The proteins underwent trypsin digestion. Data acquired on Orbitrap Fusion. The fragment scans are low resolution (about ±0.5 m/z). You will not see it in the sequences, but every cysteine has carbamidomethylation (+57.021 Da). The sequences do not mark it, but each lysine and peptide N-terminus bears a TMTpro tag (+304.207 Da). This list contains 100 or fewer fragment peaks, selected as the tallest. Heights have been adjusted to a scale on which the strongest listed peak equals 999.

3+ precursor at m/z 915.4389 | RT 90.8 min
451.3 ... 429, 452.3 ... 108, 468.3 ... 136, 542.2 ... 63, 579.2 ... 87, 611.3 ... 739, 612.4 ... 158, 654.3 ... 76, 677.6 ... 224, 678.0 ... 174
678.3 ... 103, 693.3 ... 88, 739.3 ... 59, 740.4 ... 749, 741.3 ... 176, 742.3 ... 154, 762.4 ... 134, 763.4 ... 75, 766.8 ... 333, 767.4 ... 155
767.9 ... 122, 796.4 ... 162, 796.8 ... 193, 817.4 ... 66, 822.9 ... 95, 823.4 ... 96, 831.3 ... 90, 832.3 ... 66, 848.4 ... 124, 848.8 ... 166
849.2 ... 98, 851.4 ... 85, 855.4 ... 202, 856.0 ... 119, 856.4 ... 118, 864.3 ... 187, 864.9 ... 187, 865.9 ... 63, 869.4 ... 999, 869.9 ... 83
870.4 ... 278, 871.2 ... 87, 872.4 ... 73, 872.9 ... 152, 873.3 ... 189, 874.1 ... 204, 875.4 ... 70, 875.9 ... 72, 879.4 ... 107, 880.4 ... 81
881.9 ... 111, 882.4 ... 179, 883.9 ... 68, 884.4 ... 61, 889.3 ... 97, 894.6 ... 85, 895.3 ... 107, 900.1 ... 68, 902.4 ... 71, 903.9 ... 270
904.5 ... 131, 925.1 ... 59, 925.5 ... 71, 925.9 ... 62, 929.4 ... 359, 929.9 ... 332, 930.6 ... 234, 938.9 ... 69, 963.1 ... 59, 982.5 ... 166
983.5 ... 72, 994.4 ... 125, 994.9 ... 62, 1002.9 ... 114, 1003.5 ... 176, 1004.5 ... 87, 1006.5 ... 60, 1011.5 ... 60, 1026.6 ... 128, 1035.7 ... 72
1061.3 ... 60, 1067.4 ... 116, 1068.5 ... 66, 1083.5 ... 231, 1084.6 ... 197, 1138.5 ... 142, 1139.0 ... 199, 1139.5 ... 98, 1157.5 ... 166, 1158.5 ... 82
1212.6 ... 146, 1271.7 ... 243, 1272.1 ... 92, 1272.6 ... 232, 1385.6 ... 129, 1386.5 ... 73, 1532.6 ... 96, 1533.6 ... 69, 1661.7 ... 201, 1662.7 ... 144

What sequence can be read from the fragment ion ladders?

At charge 3+, a precursor m/z of 915.4389 gives a neutral mass of 2743.295 Da.

y-ion series, C-terminus onward, starting at 19.018 (water plus a proton):
y1 451.3: +432.3 = K(+304.21)
y2 611.3: +160.0 = C(+57.02)
y3 740.4: +129.1 = E
y4 869.4: +129.0 = E
y5 982.5: +113.1 = L/I
y6 1083.5: +101.0 = T
y7 1212.6: +129.1 = E
Step from the last y ion to MH+: 1531.7 = residues not identified by this step

b-ion ladder, read starting at the N-terminus, from a single proton (1.007):
b1 468.3: +467.3 = Y with the terminal +304.21
b? 855.4: +387.1 = residues not identified by this step
b? 1026.6: +171.2 = possibly G + N (order not shown)
b? 1157.5: +130.9 = M
b? 1271.7: +114.2 = N
b? 1385.6: +113.9 = N
b? 1532.6: +147.0 = F
b? 1661.7: +129.1 = E

That gives Y{387.1}{171.2}MNNFETLEECK; these steps do not settle the rest. L is written for L/I.

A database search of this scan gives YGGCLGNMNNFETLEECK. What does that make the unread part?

GGC[Carbamidomethyl]L weighs 387.158, for the gap of 387.1.
GN weighs 171.064, for the gap of 171.2.
The peptide's calculated mass is 2743.290 Da.

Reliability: 99%
Assigned peaks: 451.3 -> y1 +K; 611.3 -> y2 +C; 740.4 -> y3 +E; 869.4 -> y4 +E; 982.5 -> y5 +L; 1083.5 -> y6 +T; 542.2 -> y6++; 1212.6 -> y7 +E; 468.3 -> b1 +Y; 855.4 -> b5; 1026.6 -> b7 +GN; 1157.5 -> b8 +M; 1271.7 -> b9 +N; 1385.6 -> b10 +N; 693.3 -> b10++; 1532.6 -> b11 +F; 766.8 -> b11++; 1661.7 -> b12 +E; 831.3 -> b12++; 881.9 -> b13++ +T; 938.9 -> b14++ +L; 1002.9 -> b15++ +E; 1067.4 -> b16++ +E; 872.9 -> b13-H2O++; 929.4 -> b14-H2O++; 884.4 -> a6; 452.3 -> y1 iso1; 612.4 -> y2 iso1; 741.3 -> y3 iso1; 983.5 -> y5 iso1; 1084.6 -> y6 iso1; 1158.5 -> b8 iso1; 1386.5 -> b10 iso1; 1533.6 -> b11 iso1; 1662.7 -> b12 iso1